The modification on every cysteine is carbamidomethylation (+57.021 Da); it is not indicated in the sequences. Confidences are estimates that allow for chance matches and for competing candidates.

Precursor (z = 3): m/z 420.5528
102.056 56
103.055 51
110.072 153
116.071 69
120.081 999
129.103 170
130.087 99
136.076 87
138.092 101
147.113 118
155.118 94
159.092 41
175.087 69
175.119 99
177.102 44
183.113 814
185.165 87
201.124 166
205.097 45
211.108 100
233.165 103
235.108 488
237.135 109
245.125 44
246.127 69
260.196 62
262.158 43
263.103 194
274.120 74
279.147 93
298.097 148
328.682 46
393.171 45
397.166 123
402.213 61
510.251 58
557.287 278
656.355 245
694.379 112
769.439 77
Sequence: EVDFIVHCLK (very strong, 99%)
Modifications: only the fixed ones | Calculated monoisotopic mass: 1258.6380 Da | Share of listed intensity explained: 66% | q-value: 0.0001 | Source protein: Porphobilinogen deaminase (pda-1, Q6MW51) | Residues: 75-84 | Species: Neurospora crassa
Assigned peaks: 147.113 y1 | 260.196 y2 | 557.287 y4 | 279.147 y4^2+ | 656.355 y5 | 328.682 y5^2+ | 769.439 y6 | 129.103 y1-18 | 130.087 y1-17 | 211.108 b2-18 | 102.056 a1 | 201.124 a2 | 235.108 int(DF-28) | 237.135 int(VH) | 246.127 int(CL-28) | 263.103 int(DF) | 274.120 int(CL) | 298.097 int(HC) | 397.166 int(VHC) | 510.251 int(IVHC) | 110.072 imm(H) | 120.081 imm(F)

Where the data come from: Taxonomy: Neurospora crassa. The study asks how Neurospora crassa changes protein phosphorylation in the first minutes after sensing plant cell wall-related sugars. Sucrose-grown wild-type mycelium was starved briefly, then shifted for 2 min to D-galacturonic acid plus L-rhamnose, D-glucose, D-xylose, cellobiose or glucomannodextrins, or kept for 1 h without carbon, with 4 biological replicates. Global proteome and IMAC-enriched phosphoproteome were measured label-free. Sample details: strain: FGSC 2489; genotype: wild type; medium: Vogel's salts, pre-grown on 2% sucrose; treatment: D-galacturonic acid + L-rhamnose; dose: 1 mM each; time: 2 minute. The protease here was trypsin. What were the spectra measured on? Q Exactive.